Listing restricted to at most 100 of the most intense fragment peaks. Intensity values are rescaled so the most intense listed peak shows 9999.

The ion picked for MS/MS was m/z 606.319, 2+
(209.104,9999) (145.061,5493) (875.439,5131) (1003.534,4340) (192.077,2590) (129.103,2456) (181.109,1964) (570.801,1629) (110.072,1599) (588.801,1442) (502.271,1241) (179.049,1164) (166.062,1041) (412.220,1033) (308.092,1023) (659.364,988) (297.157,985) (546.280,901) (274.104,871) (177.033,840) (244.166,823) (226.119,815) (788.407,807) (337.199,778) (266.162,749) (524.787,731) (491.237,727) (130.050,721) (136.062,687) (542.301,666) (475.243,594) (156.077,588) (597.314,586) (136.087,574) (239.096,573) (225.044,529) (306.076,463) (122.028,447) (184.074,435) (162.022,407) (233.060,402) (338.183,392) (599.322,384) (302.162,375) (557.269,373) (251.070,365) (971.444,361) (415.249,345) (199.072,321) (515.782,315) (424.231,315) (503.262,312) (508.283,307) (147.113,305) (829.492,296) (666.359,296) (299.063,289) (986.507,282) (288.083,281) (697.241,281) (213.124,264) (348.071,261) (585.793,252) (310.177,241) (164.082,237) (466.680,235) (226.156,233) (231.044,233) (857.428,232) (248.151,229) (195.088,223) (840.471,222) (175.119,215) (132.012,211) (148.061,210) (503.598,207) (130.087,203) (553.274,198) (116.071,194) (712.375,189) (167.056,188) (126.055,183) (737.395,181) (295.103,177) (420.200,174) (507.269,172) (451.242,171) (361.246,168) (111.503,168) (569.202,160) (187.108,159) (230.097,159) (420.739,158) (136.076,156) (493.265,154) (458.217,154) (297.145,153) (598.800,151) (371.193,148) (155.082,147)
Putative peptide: AHKSEIAHRY
Match confidence: confident, 99%
Not ruled out: -
Formula: C53H82N18O15 | Theoretical neutral mass: 1210.6207 Da | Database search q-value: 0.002 | Observed mass: 1210.623 Da | Order not shown by the fragments: none
Ions assigned:
110.072  Imm-H
136.076  Imm-Y
181.109  a2
209.104  b2
266.162  HK internal
337.199  b3
338.183  y2
424.231  b4
458.217  y3-NH3
475.243  y3
493.265  y8-H2O++
502.271  y8++
507.269  b9-NH3++
515.782  b9++
546.280  y4
553.274  b5
570.801  y9++
597.314  precursor-H2O++
659.364  y5
666.359  b6
737.395  b7
788.407  y6
857.428  b8-NH3
875.439  y7
986.507  y8-NH3
1003.534  y8

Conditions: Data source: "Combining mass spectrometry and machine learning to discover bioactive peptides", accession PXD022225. Origin (species): Mus musculus. Recorded for this sample: material: liver; strain: C57BL/KS; genotype: Lepr db/+; health: lean control; time: age 15 weeks. The spectra come from peptides that were not subjected to protease digestion. Fragmented using HCD.